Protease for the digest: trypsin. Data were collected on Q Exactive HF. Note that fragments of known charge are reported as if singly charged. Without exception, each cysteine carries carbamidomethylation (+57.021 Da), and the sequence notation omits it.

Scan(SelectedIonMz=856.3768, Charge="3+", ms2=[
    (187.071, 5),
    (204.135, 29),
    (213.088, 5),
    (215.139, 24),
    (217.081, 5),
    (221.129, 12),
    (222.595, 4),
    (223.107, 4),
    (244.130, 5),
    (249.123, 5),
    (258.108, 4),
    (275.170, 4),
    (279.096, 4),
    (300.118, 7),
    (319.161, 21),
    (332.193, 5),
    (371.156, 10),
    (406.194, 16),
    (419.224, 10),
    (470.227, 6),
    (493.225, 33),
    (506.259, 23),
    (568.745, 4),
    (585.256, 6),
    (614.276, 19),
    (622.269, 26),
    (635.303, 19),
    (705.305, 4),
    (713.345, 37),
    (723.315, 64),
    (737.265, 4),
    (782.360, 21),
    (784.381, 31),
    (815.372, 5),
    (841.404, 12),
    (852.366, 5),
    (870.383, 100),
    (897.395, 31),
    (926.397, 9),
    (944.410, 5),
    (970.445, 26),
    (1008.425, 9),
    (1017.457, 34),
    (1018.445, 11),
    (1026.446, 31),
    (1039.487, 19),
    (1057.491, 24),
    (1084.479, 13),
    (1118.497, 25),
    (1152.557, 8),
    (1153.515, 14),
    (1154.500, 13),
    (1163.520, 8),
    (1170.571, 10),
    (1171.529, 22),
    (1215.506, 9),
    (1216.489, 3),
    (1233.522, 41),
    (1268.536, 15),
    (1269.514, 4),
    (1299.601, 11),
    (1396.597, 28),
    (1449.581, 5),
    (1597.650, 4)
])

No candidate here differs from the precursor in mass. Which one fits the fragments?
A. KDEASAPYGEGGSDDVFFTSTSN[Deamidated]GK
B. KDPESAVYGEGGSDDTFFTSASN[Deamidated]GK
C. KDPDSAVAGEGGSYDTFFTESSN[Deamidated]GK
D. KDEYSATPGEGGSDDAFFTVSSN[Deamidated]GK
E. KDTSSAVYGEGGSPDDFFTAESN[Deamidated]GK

It is C, KDPDSAVAGEGGSYDTFFTESSN[Deamidated]GK. Looking at matched b and y ions, we get 4 for A, 5 for B, 20 for C, 5 for D and 4 for E.

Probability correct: 99%
Annotation:
  187.071 int. GE
  204.135 y2
  213.088 int. DP
  217.081 int. DT
  221.129 int. TF-CO
  244.130 b2
  249.123 int. TF
  258.108 int. AGE
  279.096 int. YD
  300.118 int. PDS
  319.161 y3
  371.156 int. PDSA
  406.194 y4
  470.227 int. PDSAV
  493.225 y5
  614.276 b6
  622.269 y6
  705.305 y7-H2O
  713.345 b7
  723.315 y7
  784.381 b8
  841.404 b9
  852.366 y8-H2O
  870.383 y8
  970.445 b10
  1017.457 y9
  1084.479 b12
  1118.497 y10
  1153.515 b13-H2O
  1154.500 b13-NH3
  1171.529 b13
  1215.506 y11-H2O
  1216.489 y11-NH3
  1233.522 y11
  1396.597 y12
  1597.650 y15